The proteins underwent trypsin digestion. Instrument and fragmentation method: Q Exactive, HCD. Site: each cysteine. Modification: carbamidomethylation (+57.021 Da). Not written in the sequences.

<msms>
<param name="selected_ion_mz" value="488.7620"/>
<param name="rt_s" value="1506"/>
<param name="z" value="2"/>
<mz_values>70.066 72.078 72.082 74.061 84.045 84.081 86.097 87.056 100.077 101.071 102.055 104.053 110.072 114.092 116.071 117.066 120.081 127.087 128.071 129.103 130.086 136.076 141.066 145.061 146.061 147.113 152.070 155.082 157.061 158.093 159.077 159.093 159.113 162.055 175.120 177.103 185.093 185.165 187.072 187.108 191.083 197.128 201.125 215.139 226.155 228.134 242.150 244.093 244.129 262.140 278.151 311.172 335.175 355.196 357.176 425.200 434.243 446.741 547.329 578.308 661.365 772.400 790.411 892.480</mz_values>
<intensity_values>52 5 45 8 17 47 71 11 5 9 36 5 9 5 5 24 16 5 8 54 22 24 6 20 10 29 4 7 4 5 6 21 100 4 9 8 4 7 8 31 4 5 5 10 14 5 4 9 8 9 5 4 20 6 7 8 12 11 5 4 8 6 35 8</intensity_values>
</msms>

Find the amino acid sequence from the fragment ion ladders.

At charge 2+, a precursor m/z of 488.7620 gives a neutral mass of 975.509 Da.

y series, read from the C-terminus, starting from water plus a proton (19.018):
y1 147.113: +128.095 = K
y2 278.151: +131.038 = M
y3 335.175: +57.024 = G
y4 434.243: +99.068 = V
y5 547.329: +113.086 = L/I
y6 661.365: +114.036 = N
y7 790.411: +129.046 = E
Final y -> MH+: 186.11 = a gap, perhaps S + V

These singly charged ions give only part of the sequence: [186.11 Da]ENLVGMK. L = Leu or Ile.

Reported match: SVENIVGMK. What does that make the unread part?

186.11: SV, 186.100 by calculation
Whole peptide: calculated 975.506 Da, measured 975.509.

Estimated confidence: confident, 99%
Fragment ions: 72.082 -> imm. V, 84.045 -> imm. E-H2O, 84.081 -> imm. K-NH3, 86.097 -> imm. L/I, 87.056 -> imm. N, 102.055 -> imm. E, 104.053 -> imm. M, 129.103 -> y1-H2O, 130.086 -> y1-NH3, 147.113 -> y1, 159.113 -> a2, 187.108 -> b2, 228.134 -> internal NI, 244.093 -> internal EN, 278.151 -> y2, 335.175 -> y3, 357.176 -> internal ENI, 434.243 -> y4, 547.329 -> y5, 661.365 -> y6, 772.400 -> y7-H2O, 790.411 -> y7